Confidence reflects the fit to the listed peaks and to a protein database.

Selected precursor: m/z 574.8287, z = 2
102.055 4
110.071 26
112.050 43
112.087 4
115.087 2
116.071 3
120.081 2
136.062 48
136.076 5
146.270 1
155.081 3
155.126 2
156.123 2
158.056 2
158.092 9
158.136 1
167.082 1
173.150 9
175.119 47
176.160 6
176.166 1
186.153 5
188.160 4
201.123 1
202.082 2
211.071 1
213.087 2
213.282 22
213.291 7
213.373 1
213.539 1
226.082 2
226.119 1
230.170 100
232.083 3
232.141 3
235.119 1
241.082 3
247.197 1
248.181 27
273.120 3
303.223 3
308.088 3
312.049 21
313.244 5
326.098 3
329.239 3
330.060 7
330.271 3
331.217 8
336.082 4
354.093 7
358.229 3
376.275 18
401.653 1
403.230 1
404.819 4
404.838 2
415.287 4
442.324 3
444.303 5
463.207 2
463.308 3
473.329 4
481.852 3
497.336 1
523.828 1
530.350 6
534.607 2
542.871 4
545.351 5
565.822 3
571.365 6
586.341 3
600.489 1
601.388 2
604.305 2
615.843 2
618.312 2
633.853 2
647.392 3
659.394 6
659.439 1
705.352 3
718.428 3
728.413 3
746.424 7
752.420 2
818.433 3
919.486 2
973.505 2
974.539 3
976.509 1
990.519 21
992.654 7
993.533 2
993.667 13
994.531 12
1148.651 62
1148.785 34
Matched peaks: y1 175.119, y3 403.230, y5 604.305, y6 705.352, y7 818.433, b1 331.217, b2 444.303, b3 545.351, b4 659.394, b5 746.424, b7 974.539, y1-NH3 158.092, y2-NH3 273.120, b5-H2O 728.413, a1 303.223, a5 718.428, p-H2O^2+ 565.822, p 1148.651, immonium R-NH3 112.087, whole tag 230.170
First choice: [TMT6plex]-TLTNSLDR
Certainty: very likely
Other contenders: none found
PTMs: a TMT 6/10/11-plex tag on the N-terminus; Theoretical neutral mass: 1147.6400 Da; Share of listed intensity explained: 36%; Bonds covered: 6 of 7; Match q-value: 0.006; From protein: Desmoglein-3 (DSG3, P32926); Location: 220-227; Order not shown by the fragments: L6-D7

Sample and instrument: The biological material was derived from Homo sapiens. Experimental condition: material: esophageal biopsy; multiplexed: Barrett's esophagus, paired adjacent normal and non-Barrett's control biopsies. Enzyme used for proteolysis: trypsin. Mass spectrometer: Q Exactive HF-X. Where isotope peaks gave a fragment's charge, it was converted to its singly charged m/z.